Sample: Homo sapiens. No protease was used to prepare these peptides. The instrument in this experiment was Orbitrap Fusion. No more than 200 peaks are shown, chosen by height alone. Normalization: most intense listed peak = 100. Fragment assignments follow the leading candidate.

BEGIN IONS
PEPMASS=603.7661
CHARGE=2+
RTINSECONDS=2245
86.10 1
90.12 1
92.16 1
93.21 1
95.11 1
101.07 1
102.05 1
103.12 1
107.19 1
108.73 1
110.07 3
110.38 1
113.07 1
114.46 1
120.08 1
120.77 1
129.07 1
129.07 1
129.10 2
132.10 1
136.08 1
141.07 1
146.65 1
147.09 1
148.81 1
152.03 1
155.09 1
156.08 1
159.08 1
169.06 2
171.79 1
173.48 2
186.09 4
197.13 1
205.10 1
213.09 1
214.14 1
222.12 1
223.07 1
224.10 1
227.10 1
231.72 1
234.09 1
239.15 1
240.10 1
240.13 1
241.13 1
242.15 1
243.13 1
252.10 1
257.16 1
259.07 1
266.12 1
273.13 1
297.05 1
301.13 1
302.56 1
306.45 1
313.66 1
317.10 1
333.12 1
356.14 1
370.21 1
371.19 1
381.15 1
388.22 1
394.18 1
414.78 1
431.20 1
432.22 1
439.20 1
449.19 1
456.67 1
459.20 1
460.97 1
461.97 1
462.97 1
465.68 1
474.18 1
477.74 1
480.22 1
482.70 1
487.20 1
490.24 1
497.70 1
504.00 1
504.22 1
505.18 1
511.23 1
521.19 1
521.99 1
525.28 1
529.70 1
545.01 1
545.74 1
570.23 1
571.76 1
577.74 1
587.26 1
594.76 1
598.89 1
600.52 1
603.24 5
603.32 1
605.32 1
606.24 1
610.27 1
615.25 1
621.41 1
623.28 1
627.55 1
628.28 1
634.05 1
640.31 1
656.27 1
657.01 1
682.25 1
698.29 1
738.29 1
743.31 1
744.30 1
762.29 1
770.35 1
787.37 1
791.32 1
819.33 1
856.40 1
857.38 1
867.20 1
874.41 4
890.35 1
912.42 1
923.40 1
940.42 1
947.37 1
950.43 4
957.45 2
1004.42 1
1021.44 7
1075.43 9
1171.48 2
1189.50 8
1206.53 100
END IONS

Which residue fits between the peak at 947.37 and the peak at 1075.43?
For a gap of 128.06, the match is glutamine (Q), with residue mass 128.06.

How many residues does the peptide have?
Residues: 10.

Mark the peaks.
{"86.10": "imm. L/I", "101.07": "imm. Q", "110.07": "imm. H", "120.08": "imm. F", "132.10": "y1+", "169.06": "b2-NH3+", "186.09": "b2+", "242.15": "y2-H2O+", "243.13": "y2-NH3+", "333.12": "b3+", "370.21": "y3-H2O+", "371.19": "y3-NH3+", "381.15": "internal DHQ", "388.22": "y3+", "394.18": "internal HQQ", "465.68": "b8-NH3++", "474.18": "b8++", "487.20": "internal SFDH", "511.23": "y8++", "525.28": "y4+", "529.70": "b9-NH3++", "594.76": "precursor-H2O++", "623.28": "y5-NH3+", "640.31": "y5+", "682.25": "b6+", "770.35": "y6-NH3+", "787.37": "y6+", "856.40": "y7-H2O+", "857.38": "y7-NH3+", "874.41": "y7+", "947.37": "b8+", "957.45": "y8-CH4SO+", "1004.42": "y8-NH3+", "1021.44": "y8+", "1075.43": "b9+", "1206.53": "precursor+"}

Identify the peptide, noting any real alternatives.
GQM[Oxidation]SFDHQQL (near certain)

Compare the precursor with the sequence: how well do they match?
Using the theoretical m/z of 603.7640, one obtains an error of +3.4 ppm.

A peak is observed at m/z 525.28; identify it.
m/z 525.28 is assigned as y4+, that is, the last 4 residues (HQQL), charge 1+.

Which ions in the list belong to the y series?
y1, y3, y4, y5, y6, y7 and y8.

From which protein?
Centrosomal protein of 57 kDa (CEP57, Q86XR8), residues 372 to 381.